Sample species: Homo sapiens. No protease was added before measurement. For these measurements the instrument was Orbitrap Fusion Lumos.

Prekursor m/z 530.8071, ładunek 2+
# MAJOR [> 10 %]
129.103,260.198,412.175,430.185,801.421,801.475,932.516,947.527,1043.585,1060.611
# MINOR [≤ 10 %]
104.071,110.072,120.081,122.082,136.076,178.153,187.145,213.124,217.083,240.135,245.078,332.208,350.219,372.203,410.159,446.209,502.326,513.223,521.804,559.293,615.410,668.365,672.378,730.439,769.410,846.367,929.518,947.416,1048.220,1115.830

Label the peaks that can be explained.
  260.198 y2 +KI
  502.326 y4 +LE
  615.410 y5 +I
  730.439 y6 +D
  801.475 y7 +A
  932.516 y8 +M
  446.209 b4
  559.293 b5 +I
  672.378 b6 +L
  801.421 b7 +E
  929.518 b8 +K
  521.804 precursor-H2O^2
  1060.611 precursor

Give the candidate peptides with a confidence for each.
1. KMADILEKI	99%

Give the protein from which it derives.
GRAM domain-containing protein 4 (GRAMD4, Q6IC98), residues 315 to 323.

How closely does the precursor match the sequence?
The error is -0.2 ppm, given a calculated m/z of 530.8072.

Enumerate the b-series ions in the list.
b4, b5, b6, b7 and b8.

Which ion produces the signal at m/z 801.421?
Identity of m/z 801.421: b7 - the first 7 residues (KMADILE), charge 1+.